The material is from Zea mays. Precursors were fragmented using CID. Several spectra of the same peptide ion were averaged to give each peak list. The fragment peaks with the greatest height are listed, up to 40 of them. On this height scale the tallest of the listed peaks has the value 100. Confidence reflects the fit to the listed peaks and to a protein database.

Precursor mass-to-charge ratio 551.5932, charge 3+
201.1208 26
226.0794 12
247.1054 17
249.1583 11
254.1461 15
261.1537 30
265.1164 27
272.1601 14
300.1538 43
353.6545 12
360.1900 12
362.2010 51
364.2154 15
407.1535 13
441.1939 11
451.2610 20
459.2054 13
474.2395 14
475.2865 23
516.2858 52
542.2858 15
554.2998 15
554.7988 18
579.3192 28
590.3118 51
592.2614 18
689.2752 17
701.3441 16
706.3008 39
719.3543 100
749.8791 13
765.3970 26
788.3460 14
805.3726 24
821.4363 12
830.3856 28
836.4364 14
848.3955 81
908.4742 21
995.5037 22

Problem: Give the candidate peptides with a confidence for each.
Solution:
* GLEYENVEEDLTNK, probability 0.99

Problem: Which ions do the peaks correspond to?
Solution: 261.1537 (y2); 272.1601 (a3); 300.1538 (b3); 362.2010 (y3); 407.1535 (internal YEN); 459.2054 (internal EDLT); 474.2395 (y8²⁺); 475.2865 (y4); 590.3118 (y5); 592.2614 (b5); 689.2752 (b6-NH3); 701.3441 (y6-H2O); 706.3008 (b6); 719.3543 (y6); 788.3460 (b7-NH3); 805.3726 (b7); 830.3856 (y7-H2O); 848.3955 (y7)

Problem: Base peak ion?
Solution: m/z 719.3543, ion y6, the last 6 residues (EDLTNK), charge 1+.

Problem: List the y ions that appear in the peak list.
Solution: y2, y3, y4, y5, y6, y7 and y8.

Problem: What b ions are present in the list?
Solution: b3, b5, b6 and b7.

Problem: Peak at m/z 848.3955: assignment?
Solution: Assignment for m/z 848.3955: y7, i.e. the last 7 residues (EEDLTNK), charge 1+.